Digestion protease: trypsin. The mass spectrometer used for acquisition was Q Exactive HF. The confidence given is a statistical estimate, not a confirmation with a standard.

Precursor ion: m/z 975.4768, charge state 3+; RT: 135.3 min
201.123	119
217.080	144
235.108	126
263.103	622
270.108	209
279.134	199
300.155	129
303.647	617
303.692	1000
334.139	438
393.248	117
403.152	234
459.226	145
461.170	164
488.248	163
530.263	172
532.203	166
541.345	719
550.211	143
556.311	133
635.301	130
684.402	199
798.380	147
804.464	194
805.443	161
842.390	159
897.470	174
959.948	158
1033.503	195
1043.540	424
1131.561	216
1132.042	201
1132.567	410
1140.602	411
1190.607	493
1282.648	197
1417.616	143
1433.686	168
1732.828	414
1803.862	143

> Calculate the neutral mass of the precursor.
By the relation M = (m/z − 1.00728) × 3, M is 2923.409 Da.

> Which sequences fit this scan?
FDASEIPVFN(deam)AGEIQDFPFDKYFVK 85%; FDASEIPVFNAGEIQDFPFDKYFVK as its M+1 isotope 10%

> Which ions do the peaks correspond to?
* 263.103 = b2
* 1190.607 = y9
* 334.139 = b3
* 1043.540 = y8
* 1732.828 = y14
* 403.152 = b4-H2O
* 1131.561 = y19++
* 684.402 = y5
* 1033.503 = y17++
* 1433.686 = y11
* 532.203 = b5-H2O
* 488.248 = internal-PFDK
* 959.948 = y16++
* 798.380 = internal-PFDKYF
* 550.211 = b5
* 1803.862 = y15
* 556.311 = y4
* 300.155 = internal-GEI
* 235.108 = a2
* 393.248 = y3

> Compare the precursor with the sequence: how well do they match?
The theoretical m/z is 975.4725, which gives an error of +4.4 ppm.

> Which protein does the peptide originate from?
3-oxoacyl-[acyl-carrier-protein] synthase 2 (fabF, A0AAX1K2D4), residues 41 to 65.

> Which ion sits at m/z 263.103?
The peak at m/z 263.103 comes from b2, that is, the first 2 residues (FD), charge 1+.

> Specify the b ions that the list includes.
b2, b3 and b5.